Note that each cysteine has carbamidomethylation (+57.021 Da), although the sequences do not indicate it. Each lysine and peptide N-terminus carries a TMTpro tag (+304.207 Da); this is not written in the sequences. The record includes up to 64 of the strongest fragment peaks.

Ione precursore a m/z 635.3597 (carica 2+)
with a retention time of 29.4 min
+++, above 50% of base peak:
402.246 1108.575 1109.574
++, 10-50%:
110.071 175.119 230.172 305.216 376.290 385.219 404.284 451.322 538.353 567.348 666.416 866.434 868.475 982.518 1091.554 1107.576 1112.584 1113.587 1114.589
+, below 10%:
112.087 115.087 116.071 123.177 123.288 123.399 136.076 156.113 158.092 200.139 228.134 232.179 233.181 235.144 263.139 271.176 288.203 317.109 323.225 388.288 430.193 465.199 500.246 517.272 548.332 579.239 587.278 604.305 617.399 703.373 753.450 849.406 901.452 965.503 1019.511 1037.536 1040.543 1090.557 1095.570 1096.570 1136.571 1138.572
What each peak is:
175.119,y1 +R
288.203,y2 +I
402.246,y3 +N
517.272,y4 +D
604.305,y5 +S
703.373,y6 +V
866.434,y7 +Y
404.284,b1 +V
567.348,b2 +Y
666.416,b3 +V
753.450,b4 +S
868.475,b5 +D
982.518,b6 +N
158.092,y1-NH3
271.176,y2-NH3
385.219,y3-NH3
500.246,y4-NH3
587.278,y5-NH3
849.406,y7-NH3
376.290,a1
317.109,SDN internal
430.193,SDNI internal
465.199,YVSD internal
112.087,imm. R-NH3
136.076,imm. Y
305.216,cleaved tag
Putative IDs:
  VYVSDNIR (confidence 99%)
Chemical formula: C50[13C]7H93N13[15N]2O17
Precursor mass error: -0.1 ppm
Matched intensity: 40%
Protein: Nuclear pore membrane glycoprotein 210 (NUP210, Q8TEM1)
Protein positions: 380-387
Protein's organism: Homo sapiens
Residues the ladder does not order: none

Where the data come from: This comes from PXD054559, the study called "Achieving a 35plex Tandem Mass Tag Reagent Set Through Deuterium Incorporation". The origin of the sample is Homo sapiens. Sample conditions: material: cells. Digested with trypsin. Ion dissociation was performed by HCD.